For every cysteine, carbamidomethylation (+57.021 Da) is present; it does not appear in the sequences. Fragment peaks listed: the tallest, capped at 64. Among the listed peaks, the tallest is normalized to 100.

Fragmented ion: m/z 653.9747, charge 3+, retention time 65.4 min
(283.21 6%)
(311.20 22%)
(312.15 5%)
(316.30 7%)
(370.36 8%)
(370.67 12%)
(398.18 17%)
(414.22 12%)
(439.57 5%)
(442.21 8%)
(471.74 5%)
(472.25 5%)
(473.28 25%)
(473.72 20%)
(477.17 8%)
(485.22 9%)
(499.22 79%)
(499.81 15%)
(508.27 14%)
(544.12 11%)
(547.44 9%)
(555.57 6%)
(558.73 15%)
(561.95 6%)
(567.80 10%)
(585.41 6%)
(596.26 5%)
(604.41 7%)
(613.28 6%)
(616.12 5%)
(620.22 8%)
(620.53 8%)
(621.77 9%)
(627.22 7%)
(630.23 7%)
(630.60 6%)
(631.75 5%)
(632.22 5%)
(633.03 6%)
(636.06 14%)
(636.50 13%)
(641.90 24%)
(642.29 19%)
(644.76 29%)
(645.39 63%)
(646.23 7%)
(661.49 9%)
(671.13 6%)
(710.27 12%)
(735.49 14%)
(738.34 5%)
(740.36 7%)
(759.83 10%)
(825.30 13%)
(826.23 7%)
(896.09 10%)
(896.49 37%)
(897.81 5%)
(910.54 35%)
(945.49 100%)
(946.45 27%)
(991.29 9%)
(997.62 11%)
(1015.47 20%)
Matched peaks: 370.67 b6^2 | 414.22 b7^2 | 473.28 y8^2 | 499.22 b9-H2O^2 | 508.27 b9^2 | 544.12 b4 | 620.53 y5 | 735.49 y6 | 740.36 b6 | 896.49 b8-H2O | 945.49 y8 | 946.45 y8 13C | 1015.47 b9
Proposed sequence: HEYNPVSSTPLDPGYQR
How sure: 0.90
Modifications: none
Chemical formula: C86H126N24O29
Precursor mass error: -5.1 ppm
Intensity explained: 39%
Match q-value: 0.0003
Protein match: Uncharacterized protein (AB1Y20_022695, A0AB34JIC1)
Taxon: Prymnesium parvum
Precursor neutral mass: 1958.902 Da
Order not fixed by the main ion series: H1-N4, P5-V6, S8-T9, P10-L11, P13-R17

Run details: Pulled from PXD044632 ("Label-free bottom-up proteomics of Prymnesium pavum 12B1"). Species sampled: Prymnesium parvum. Conditions of this sample: strain: 12B1; material: lyophilized cell pellet; extract: tryptic peptides (urea/SDS lysate). For digestion, trypsin was used. The instrument in this experiment was Orbitrap Fusion; ions were fragmented by CID. Expect fragment mass errors of up to 0.5 m/z.